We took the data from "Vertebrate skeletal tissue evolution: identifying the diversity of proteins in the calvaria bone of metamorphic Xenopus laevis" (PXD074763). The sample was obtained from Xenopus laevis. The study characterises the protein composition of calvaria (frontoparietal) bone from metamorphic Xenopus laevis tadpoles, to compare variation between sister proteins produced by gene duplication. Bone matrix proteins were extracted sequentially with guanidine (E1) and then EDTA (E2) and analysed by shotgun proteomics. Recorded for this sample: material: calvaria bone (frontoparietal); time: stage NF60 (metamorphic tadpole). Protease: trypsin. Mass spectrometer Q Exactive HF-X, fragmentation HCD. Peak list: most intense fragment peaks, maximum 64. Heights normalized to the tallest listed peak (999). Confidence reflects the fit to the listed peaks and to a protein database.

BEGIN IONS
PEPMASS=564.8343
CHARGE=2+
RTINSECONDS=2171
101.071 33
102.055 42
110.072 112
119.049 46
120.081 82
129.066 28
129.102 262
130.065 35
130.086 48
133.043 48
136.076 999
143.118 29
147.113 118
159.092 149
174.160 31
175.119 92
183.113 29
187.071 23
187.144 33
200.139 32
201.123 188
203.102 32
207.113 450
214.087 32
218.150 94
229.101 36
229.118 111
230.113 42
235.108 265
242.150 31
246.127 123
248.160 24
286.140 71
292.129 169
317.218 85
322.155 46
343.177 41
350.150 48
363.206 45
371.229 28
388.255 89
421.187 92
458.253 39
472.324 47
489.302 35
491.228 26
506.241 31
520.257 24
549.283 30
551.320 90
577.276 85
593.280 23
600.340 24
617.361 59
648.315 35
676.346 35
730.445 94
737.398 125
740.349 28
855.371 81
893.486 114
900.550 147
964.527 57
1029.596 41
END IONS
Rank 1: VEGLIQQLTK
Reliability: 99%
Formula: C50H89N13O16
Calculated mass: 1127.6550 Da
Mass error: -0.9 ppm
Explained intensity: 23%
Bonds covered: 8 of 9
Species: Xenopus laevis
Observed mass: 1127.654 Da
Order not fixed by the main ion series: Q7-L8
Peak identities: 147.113 is y1 | 248.160 is y2 | 489.302 is y4 | 617.361 is y5 | 730.445 is y6 | 900.550 is y8 | 1029.596 is y9 | 229.118 is b2 | 286.140 is b3 | 129.102 is y1-H2O | 130.086 is y1-NH3 | 600.340 is y5-NH3 | 201.123 is a2 | 101.071 is imm(Q) | 102.055 is imm(E)
Probably mixed in: YAGVWYAVAK, charge 2, m/z 564.30; its peaks: 218.150 is y2 | 235.108 is b2 | 292.129 is b3 | 317.218 is y3 | 388.255 is y4 | 551.320 is y5 | 577.276 is b5 | 737.398 is y6 | 893.486 is y8 | 964.527 is y9